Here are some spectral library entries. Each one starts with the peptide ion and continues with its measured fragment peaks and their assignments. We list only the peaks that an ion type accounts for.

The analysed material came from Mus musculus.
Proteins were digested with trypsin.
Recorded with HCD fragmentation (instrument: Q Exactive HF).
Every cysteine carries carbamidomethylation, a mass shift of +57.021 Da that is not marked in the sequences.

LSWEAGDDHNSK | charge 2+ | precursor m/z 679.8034
147.11/5 [y(1)]
159.09/100 [immonium W]
173.13/13 [a(2)]
201.12/13 [b(2)]
234.14/4 [y(2)]
246.12/13 [internal SW-CO]
253.09/4 [internal DH]
256.11/6 [internal SW-H2O]
274.12/26 [internal SW]
288.13/10 [internal WE-CO]
316.13/22 [internal WE]
348.19/11 [y(3)]
369.19/21 [b(3)-H2O]
387.17/5 [internal WEA]
403.16/10 [internal SWE]
474.20/6 [internal SWEA]
477.70/8 [y(9)-H2O 2+]
485.25/24 [y(4)]
498.23/6 [b(4)-H2O]
516.25/5 [b(4)]
571.23/24 [y(10)-NH3 2+]
579.74/14 [y(10) 2+]
600.27/19 [y(5)]
623.26/13 [y(11) 2+]
715.31/8 [y(6)]
754.31/8 [y(7)-H2O]
772.32/59 [y(7)]
825.35/8 [y(8)-H2O]
826.34/7 [y(8)-NH3]
843.36/99 [y(8)]
954.39/23 [y(9)-H2O]
972.40/51 [y(9)]
1158.48/15 [y(10)]
1245.52/9 [y(11)]
Assignment confidence: 99%

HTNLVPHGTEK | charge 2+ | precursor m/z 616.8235
195.09/13 [internal HG]
211.12/6 [a(2)]
221.10/8 [b(2)-H2O]
239.11/50 [b(2)]
276.16/11 [y(2)]
329.18/8 [internal TNL]
335.15/6 [b(3)-H2O]
377.20/7 [y(3)]
416.21/6 [y(4)-H2O]
419.72/7 [b(8)-H2O 2+]
428.72/6 [b(8) 2+]
434.23/20 [y(4)]
438.25/6 [a(4)]
466.24/19 [b(4)]
522.23/13 [internal PHGTE]
534.76/16 [b(10)-H2O 2+]
537.32/11 [a(5)]
547.30/13 [b(5)-H2O]
565.31/20 [b(5)]
607.82/54 [p-H2O 2+]
650.33/20 [y(6)-H2O]
668.34/100 [y(6)]
767.41/9 [y(7)]
994.53/27 [y(9)]
1095.58/23 [y(10)]
Assignment confidence: 99%

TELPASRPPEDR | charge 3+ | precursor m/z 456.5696
141.10/4 [internal PA-CO]
158.09/2 [y(1)-NH3]
169.10/2 [internal PA]
175.12/26 [y(1)]
203.10/42 [a(2)]
231.10/57 [b(2)]
290.15/17 [y(2)]
342.18/16 [y(9) 3+]
344.18/2 [b(3)]
412.23/6 [internal PASR]
420.21/50 [y(7)-NH3 2+]
428.72/3 [y(7) 2+]
464.24/13 [y(8) 2+]
503.76/3 [y(9)-H2O 2+]
504.25/9 [y(9)-NH3 2+]
512.76/100 [y(9) 2+]
560.30/3 [y(10)-H2O 2+]
569.30/31 [y(10) 2+]
595.28/2 [y(5)-H2O]
613.30/14 [y(5)]
624.82/2 [y(11)-H2O 2+]
633.83/5 [y(11) 2+]
839.40/3 [y(7)-NH3]
910.44/3 [y(8)-NH3]
Assignment confidence: 99%

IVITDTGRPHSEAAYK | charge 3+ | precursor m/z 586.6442
147.11/18 [y(1)]
185.17/96 [a(2)]
197.13/7 [internal IT-H2O]
213.16/54 [b(2)]
215.14/7 [internal IT]
310.18/20 [y(2)]
452.25/9 [y(4)]
608.81/26 [y(11) 2+]
666.32/22 [y(12) 2+]
716.84/67 [y(13) 2+]
764.38/9 [y(14)-H2O 2+]
773.39/100 [y(14) 2+]
822.92/18 [y(15) 2+]
Assignment confidence: 99%